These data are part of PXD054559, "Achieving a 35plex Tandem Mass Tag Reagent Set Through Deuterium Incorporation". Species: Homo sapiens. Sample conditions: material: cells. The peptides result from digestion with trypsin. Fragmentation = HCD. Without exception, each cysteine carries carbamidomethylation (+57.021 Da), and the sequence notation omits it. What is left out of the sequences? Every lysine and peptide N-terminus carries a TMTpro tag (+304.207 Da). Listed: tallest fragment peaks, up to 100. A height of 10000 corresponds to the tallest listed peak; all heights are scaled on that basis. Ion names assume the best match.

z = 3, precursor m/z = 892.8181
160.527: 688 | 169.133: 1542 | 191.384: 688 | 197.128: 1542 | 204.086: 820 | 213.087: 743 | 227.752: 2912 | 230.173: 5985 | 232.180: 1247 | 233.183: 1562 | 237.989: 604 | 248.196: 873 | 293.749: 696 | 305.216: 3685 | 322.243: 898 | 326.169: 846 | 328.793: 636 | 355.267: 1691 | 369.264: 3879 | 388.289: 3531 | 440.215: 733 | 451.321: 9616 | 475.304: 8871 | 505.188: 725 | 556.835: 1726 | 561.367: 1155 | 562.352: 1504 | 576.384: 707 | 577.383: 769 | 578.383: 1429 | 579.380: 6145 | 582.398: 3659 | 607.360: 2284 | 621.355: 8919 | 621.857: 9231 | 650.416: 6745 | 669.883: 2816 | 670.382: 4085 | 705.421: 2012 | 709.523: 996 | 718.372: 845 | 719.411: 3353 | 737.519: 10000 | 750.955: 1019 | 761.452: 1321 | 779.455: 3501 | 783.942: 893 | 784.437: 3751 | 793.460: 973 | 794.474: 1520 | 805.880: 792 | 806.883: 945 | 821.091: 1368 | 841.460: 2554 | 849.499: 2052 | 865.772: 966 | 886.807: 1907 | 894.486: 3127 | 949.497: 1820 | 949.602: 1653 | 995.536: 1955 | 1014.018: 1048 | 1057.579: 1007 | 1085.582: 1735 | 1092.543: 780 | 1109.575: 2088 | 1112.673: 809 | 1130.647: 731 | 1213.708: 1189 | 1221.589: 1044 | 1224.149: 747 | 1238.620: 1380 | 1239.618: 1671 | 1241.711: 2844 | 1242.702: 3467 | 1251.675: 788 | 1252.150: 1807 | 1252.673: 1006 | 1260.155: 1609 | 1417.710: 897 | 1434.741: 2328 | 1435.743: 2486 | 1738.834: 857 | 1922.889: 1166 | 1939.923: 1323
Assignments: 451.32 (y1 +K), 579.38 (y2 +Q), 650.42 (y3 +A), 779.46 (y4 +E), 894.49 (y5 +D), 995.54 (y6 +T), 1239.62 (y8 +EN[Deamidated]), 1435.74 (y10 +PV), 718.37 (y10++), 1939.92 (y14), 737.52 (b1 +K), 369.26 (b1++), 949.60 (b3 +PD), 475.30 (b3++), 1112.67 (b4 +Y), 556.84 (b4++), 1241.71 (b5 +E), 621.36 (b5++), 669.88 (b6++ +P), 719.41 (b7++ +V), 783.94 (b8++ +E), 841.46 (b9++ +N[Deamidated]), 949.50 (b11++ +TD), 1014.02 (b12++ +E), 561.37 (y2-H2O), 562.35 (y2-NH3), 761.45 (y4-H2O), 1092.54 (y7-H2O), 1221.59 (y8-H2O), 1417.71 (y10-H2O), 1922.89 (y14-NH3), 709.52 (a1), 1213.71 (a5), 886.81 (prec-H2O+++), 169.13 (internal PV-CO), 197.13 (internal PV), 213.09 (internal PD), 305.22 (whole tag), 621.86 (b5++ iso1), 670.38 (b6++ iso1)
Proposed peptides:
- KPDYEPVEN[Deamidated]TDEAQK (very low)
- KPDYEPVENTDEAQK selected as M+1 (very low)
Deamidation and a 13C precursor both add about 1 Da.
Observed mass: 2675.432 Da